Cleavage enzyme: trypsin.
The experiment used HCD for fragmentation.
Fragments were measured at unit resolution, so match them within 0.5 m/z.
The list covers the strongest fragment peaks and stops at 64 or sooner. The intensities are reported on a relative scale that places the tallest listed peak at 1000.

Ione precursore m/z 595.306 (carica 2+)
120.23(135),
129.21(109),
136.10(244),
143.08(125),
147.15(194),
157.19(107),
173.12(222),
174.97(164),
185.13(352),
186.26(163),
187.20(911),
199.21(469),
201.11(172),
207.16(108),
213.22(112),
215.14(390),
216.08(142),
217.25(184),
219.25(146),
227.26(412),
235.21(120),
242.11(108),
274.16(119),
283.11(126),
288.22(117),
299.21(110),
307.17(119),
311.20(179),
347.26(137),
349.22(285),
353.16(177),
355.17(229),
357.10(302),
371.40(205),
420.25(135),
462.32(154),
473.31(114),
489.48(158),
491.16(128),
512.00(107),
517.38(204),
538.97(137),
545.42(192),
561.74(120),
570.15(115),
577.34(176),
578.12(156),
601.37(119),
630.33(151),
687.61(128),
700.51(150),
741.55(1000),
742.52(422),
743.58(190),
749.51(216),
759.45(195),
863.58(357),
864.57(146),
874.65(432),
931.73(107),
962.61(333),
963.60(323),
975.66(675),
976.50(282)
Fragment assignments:
* 187.20 = a2
* 975.66 = y8
* 874.65 = y7
* 215.14 = b2
* 976.50 = y8 13C
* 517.38 = y4
* 759.45 = y6
* 630.33 = y5
* 274.16 = y2
* 288.22 = a3
* 157.19 = y1-H2O
Best candidate: TLTDELNEVR - 0.99
Backbone bonds with an ion: 6 of 9 | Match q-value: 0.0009 | Residues whose order the peaks leave open: T1-L2, N7-E8, V9-R10